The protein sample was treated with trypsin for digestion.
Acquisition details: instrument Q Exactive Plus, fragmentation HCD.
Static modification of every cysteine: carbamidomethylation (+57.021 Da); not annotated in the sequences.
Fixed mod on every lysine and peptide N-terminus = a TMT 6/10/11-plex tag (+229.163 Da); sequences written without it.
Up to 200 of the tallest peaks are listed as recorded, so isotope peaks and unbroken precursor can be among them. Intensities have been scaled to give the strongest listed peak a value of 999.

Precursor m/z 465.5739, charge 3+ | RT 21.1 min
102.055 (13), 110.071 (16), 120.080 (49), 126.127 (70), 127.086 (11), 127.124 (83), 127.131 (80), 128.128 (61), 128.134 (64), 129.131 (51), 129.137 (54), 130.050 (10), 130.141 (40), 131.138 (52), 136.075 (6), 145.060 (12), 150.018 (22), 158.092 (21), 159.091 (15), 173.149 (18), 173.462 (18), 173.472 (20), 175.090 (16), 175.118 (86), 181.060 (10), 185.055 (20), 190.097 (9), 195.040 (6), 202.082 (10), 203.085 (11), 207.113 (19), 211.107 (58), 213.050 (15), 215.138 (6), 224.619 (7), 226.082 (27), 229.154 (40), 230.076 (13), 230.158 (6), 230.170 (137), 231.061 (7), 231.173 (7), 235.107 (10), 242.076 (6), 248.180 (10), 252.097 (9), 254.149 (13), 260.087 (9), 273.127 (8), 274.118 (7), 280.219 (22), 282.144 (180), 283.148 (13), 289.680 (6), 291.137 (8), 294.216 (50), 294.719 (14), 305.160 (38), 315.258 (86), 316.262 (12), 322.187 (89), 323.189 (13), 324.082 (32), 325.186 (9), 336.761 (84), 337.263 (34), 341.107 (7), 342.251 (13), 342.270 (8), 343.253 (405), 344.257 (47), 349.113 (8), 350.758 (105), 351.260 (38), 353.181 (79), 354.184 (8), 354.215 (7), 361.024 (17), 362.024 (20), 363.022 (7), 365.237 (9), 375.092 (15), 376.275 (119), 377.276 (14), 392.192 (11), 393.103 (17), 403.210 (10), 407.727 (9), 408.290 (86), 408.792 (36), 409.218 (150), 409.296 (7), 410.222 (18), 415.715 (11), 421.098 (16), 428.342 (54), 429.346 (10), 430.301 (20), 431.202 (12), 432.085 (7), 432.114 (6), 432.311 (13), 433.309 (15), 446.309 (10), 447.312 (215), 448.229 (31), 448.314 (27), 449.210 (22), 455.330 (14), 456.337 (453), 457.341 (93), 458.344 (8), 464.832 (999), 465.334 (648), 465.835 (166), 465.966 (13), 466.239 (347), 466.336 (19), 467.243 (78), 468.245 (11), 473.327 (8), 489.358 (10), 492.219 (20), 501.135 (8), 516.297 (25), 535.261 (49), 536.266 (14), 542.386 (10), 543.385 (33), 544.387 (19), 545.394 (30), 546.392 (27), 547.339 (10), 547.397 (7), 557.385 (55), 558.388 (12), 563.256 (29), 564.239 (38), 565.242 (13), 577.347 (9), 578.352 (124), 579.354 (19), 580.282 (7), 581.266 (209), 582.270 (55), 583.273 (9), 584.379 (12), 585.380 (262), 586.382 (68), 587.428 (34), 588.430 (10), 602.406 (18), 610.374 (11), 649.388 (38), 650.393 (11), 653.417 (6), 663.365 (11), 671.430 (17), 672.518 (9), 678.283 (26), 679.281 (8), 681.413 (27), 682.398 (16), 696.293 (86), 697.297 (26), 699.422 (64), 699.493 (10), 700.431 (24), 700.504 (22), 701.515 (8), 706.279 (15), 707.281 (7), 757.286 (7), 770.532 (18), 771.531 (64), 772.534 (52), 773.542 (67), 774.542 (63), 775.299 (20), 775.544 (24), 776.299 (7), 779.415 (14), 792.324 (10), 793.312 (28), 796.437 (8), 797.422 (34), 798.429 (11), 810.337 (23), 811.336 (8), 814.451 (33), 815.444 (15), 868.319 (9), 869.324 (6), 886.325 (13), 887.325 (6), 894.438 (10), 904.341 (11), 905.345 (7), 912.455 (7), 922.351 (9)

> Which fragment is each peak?
175.118 y1, 322.187 y2, 409.218 y3, 581.266 y5, 291.137 y5++, 696.293 y6, 810.337 y7, 343.253 b1, 456.337 b2, 585.380 b3, 699.422 b4, 814.451 b5, 158.092 y1-NH3, 305.160 y2-NH3, 392.192 y3-NH3, 448.229 y4-H2O, 449.210 y4-NH3, 224.619 y4-H2O++, 563.256 y5-H2O, 564.239 y5-NH3, 678.283 y6-H2O, 792.324 y7-H2O, 793.312 y7-NH3, 922.351 y8-NH3, 681.413 b4-H2O, 682.398 b4-NH3, 796.437 b5-H2O, 797.422 b5-NH3, 912.455 b6-NH3, 315.258 a1, 428.342 a2, 557.385 a3, 671.430 a4, 145.060 int. GS, 202.082 int. ND-CO, 207.113 int. SF-CO, 230.076 int. ND, 231.061 int. DN[Deamidated], 235.107 int. SF, 242.076 int. N[Deamidated]GS-H2O, 260.087 int. N[Deamidated]GS, 102.055 immonium E, 120.080 immonium F, 230.170 cleaved tag, 126.127 tag reporter, 127.124 tag reporter, 127.131 tag reporter, 128.128 tag reporter, 128.134 tag reporter, 129.131 tag reporter, 129.137 tag reporter, 130.141 tag reporter, 131.138 tag reporter, 231.173 cleaved tag iso1, 316.262 a1 iso1, 323.189 y2 iso1, 344.257 b1 iso1, 410.222 y3 iso1, 429.346 a2 iso1, 457.341 b2 iso1, 458.344 b2 iso2, 558.388 a3 iso1, 565.242 y5-NH3 iso1, 582.270 y5 iso1, 583.273 y5 iso2, 586.382 b3 iso1, 679.281 y6-H2O iso1, 697.297 y6 iso1, 700.431 b4 iso1, 798.429 b5-NH3 iso1, 811.336 y7 iso1

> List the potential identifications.
LLENDN[Deamidated]GSFR
Confidence in the match: high

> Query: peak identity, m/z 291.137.
Peak at m/z 291.137, assigned y5++: the last 5 residues (NGSFR), charge 2+.

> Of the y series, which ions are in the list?
y1, y2, y3, y5, y6 and y7.

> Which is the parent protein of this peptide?
LysM domain-containing protein (CTHT_0025200, G0S5W8, Chaetomium thermophilum), residues 193 to 202.